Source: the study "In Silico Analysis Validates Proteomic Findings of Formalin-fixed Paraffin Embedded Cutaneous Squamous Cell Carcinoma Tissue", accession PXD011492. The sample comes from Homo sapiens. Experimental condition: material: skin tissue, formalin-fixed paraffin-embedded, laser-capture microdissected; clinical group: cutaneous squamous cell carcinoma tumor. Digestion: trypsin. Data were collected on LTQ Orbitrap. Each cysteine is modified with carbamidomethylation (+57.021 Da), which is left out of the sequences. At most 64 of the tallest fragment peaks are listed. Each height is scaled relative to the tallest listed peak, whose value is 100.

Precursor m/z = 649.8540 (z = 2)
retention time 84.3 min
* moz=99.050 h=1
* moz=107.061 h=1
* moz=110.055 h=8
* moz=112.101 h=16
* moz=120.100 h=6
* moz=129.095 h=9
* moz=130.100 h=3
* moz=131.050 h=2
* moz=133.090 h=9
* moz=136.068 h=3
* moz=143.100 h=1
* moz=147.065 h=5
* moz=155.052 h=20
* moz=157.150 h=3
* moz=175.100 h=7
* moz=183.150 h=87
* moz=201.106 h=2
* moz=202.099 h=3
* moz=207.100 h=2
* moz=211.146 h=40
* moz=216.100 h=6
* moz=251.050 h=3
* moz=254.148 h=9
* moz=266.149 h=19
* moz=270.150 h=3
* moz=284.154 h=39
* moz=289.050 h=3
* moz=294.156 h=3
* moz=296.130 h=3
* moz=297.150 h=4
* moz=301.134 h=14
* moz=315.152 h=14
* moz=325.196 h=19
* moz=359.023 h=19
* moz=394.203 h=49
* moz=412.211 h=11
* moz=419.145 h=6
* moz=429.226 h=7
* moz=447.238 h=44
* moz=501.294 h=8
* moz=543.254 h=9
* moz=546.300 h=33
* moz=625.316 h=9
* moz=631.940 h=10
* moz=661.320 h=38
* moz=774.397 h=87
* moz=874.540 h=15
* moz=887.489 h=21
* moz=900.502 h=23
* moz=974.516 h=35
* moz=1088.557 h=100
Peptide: (+26.02)-ALNSIIDVYHK 85%
Modified residues: an acetaldehyde adduct on the N-terminus; Calculated mass: 1297.7030 Da; Precursor mass error: -7.4 ppm; Intensity explained: 64%; Backbone bonds with an ion: 7 of 10; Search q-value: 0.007; From protein: Protein S100-A8 (S100A8, P05109); Position in protein: 8-18; Taxon: Homo sapiens
Peak assignments: y3 (447.24) | y4 (546.30) | y5 (661.32) | y6 (774.40) | y7 (887.49) | y8 (974.52) | y9 (1088.56) | b2 (211.15) | b3 (325.20) | b4 (412.21) | y3-H2O (429.23) | b4-H2O (394.20) | a2 (183.15)